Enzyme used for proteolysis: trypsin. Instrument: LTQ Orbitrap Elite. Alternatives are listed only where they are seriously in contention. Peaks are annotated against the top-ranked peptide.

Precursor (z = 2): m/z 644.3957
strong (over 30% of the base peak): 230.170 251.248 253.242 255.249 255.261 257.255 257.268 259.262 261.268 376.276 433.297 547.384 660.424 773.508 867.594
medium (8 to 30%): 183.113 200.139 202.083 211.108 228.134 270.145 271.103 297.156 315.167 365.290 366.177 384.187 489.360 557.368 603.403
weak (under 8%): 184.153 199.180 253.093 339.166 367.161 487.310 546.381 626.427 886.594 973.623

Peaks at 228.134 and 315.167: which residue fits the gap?
Measured gap 87.033 versus residue mass 87.032: a match to serine (S).

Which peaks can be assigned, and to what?
y1+ +K[TMT6plex] 376.276
y2+ +I 489.360
y3+ +N 603.403
y4+ +G 660.424
y5+ +L 773.508
y6+ +I 886.594
y7+ +S 973.623
y7++ 487.310
b2+ +LN 228.134
b3+ +S 315.167
b2-NH3+ 211.108
b3-H2O+ 297.156
b4-H2O+ 384.187
a2+ 200.139
intact tag 230.170

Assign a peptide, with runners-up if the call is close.
#1 LNSSILGNIK[TMT6plex]	confident

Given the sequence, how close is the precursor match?
The mass error is +0.6 ppm, as the calculated m/z is 644.3953.